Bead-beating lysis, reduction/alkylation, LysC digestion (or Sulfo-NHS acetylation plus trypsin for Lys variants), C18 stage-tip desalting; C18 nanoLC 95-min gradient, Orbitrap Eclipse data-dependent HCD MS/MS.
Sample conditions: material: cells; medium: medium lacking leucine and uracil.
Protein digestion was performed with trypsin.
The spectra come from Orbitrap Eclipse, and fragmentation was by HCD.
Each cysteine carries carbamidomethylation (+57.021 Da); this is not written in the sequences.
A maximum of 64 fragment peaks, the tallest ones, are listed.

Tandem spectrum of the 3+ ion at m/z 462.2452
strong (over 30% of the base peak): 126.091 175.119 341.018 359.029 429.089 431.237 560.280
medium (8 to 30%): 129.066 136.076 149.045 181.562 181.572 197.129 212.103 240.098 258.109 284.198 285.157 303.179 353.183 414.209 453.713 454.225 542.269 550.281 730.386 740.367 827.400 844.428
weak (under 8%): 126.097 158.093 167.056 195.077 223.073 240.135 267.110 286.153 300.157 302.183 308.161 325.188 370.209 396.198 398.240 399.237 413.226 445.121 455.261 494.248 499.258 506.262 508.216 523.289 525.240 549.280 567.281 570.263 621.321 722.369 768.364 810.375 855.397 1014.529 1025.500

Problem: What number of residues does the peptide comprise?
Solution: 10 residues long.

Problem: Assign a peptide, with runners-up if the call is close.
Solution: {"EQIK(ac)NK(ac)EQQR": 0.90}

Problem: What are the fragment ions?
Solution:
126.091  K(ac)-NH3 immonium
158.093  y1-NH3
175.119  y1
240.098  b2-H2O
258.109  b2
286.153  y2-NH3
303.179  y2
353.183  b3-H2O
398.240  int(IK(ac)N)
413.226  b6^2+
414.209  y3-NH3
431.237  y3
455.261  int(K(ac)NK(ac))
499.258  y7-NH3^2+
523.289  b4-H2O
542.269  y4-H2O
560.280  y4
730.386  y5
827.400  y6-NH3
844.428  y6
1014.529  y7